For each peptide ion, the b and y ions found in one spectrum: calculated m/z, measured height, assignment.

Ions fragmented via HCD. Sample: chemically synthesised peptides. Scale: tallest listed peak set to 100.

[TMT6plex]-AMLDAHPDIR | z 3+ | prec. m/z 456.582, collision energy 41
(175.119,24) y1
(250.645,2) y4^2
(288.203,100) y2
(301.207,20) b1
(319.174,1) y5^2
(403.230,5) y3
(432.248,24) b2
(483.257,5) b7^2
(500.283,19) y4
(545.332,10) b3
(637.342,2) y5
(660.359,80) b4
(708.379,2) y6
(731.396,10) b5
(823.406,1) y7

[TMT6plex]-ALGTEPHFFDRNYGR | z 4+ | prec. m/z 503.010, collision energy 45
(175.119,37) y1
(232.140,13) y2
(301.207,100) b1
(333.178,26) y5^2
(390.691,4) y6^2
(395.204,12) y3
(404.528,6) y9^3
(414.291,60) b2
(464.225,18) y7^2
(471.313,91) b3
(509.247,26) y4
(537.759,48) y8^2
(572.361,47) b4
(606.289,22) y9^2
(654.815,12) y10^2
(665.348,4) y5
(701.403,29) b5
(1074.512,2) y8

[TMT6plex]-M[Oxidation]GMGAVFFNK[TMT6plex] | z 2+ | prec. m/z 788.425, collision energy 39
(376.276,99) y1
(377.206,19) b1
(434.227,8) b2
(490.319,80) y2
(565.268,11) b3
(622.289,9) b4
(637.387,76) y3
(693.326,18) b5
(784.456,100) y4
(792.395,13) b6
(883.524,27) y5
(939.463,8) b7
(954.561,11) y6
(1011.582,29) y7
(1142.623,8) y8
(1199.644,32) y9

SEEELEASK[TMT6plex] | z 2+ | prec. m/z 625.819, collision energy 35
(217.082,46) b2
(346.124,30) b3
(376.276,33) y1
(463.308,78) y2
(475.167,28) b4
(534.345,100) y3
(588.251,5) b5
(663.387,86) y4
(717.294,2) b6
(776.472,31) y5
(905.514,9) y6
(1034.557,3) y7

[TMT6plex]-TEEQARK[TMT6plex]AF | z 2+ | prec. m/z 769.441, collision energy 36
(331.218,34) b1
(460.260,77) b2
(475.293,70) y6^2
(539.814,90) y7^2
(589.303,55) b3
(594.381,67) y3
(651.383,51) b7^2
(686.901,81) b8^2
(717.362,42) b4
(788.399,41) b5
(944.500,42) b6
(949.578,100) y6
(1078.621,83) y7
(1207.663,59) y8

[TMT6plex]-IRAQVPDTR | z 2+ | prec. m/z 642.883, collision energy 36
(175.119,18) y1
(276.167,100) y2
(343.254,2) b1
(399.263,1) b5^2
(488.246,3) y4
(499.355,3) b2
(505.303,10) b7^2
(555.827,2) b8^2
(587.315,1) y5
(698.451,2) b4
(786.410,4) y7
(797.519,4) b5
(1009.599,74) b7
(1110.647,5) b8

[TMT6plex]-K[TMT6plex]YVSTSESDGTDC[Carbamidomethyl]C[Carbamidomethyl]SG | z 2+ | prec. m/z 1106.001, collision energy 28
(323.102,17) y3
(483.133,19) y4
(587.428,18) b1
(598.160,6) y5
(728.390,87) b9^2
(750.491,8) b2
(756.229,26) y7
(756.901,10) b10^2
(807.425,17) b11^2
(849.560,21) b3
(864.938,100) b12^2
(936.592,8) b4
(944.954,32) b13^2
(958.288,13) y9
(1024.969,39) b14^2
(1037.640,12) b5
(1068.485,37) b15^2
(1253.714,21) b7
(1340.746,10) b8
(1455.773,32) b9

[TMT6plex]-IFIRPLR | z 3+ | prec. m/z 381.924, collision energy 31
(175.119,53) y1
(193.132,14) y3^2
(271.182,6) y4^2
(288.203,9) y2
(327.724,5) y5^2
(343.254,50) b1
(380.258,37) b4^2
(385.256,100) y3
(401.258,25) y6^2
(428.784,12) b5^2
(485.326,24) b6^2
(490.323,92) b2
(541.357,2) y4
(603.407,20) b3
(654.441,1) y5
(759.508,2) b4
(801.509,4) y6

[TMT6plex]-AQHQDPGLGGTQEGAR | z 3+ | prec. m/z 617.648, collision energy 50
(175.119,20) y1
(246.156,2) y2
(283.666,9) b3^2
(301.207,73) b1
(303.178,16) y3
(347.695,5) b4^2
(388.188,1) y8^2
(405.209,11) b5^2
(429.266,100) b2
(432.220,4) y4
(482.246,1) b7^2
(560.279,2) y5
(566.325,17) b3
(661.326,1) y6
(694.383,2) b4
(718.348,2) y7
(775.369,7) y8
(809.410,2) b5
(888.453,2) y9
(945.475,3) y10
(1042.528,3) y11

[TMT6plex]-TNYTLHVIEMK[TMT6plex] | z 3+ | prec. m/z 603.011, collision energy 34
(331.218,1) b1
(376.276,18) y1
(445.261,3) b2
(480.261,100) b6^2
(493.289,10) y6^2
(507.316,28) y2
(529.795,33) b7^2
(586.337,7) b8^2
(608.324,8) b3
(636.359,46) y3
(650.859,9) b9^2
(709.372,25) b4
(716.379,1) b10^2
(749.443,79) y4
(822.456,83) b5
(848.511,29) y5
(959.515,5) b6
(985.570,3) y6

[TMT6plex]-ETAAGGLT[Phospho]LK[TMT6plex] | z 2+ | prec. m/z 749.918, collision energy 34
(359.213,49) b1
(376.276,100) y1
(460.260,28) b2
(489.360,60) y2
(531.298,32) b3
(602.335,33) b4
(659.356,15) b5
(716.378,26) b6
(829.462,20) b7
(968.538,5) y7
(1140.623,7) y9

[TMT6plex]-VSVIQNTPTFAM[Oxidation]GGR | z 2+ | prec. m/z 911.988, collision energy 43
(175.119,26) y1
(232.140,12) y2
(289.162,31) y3
(329.239,68) b1
(378.179,1) y7^2
(416.271,100) b2
(515.339,61) b3
(628.423,32) b4
(654.303,1) y6
(756.482,19) b5
(870.525,11) b6
(971.572,5) b7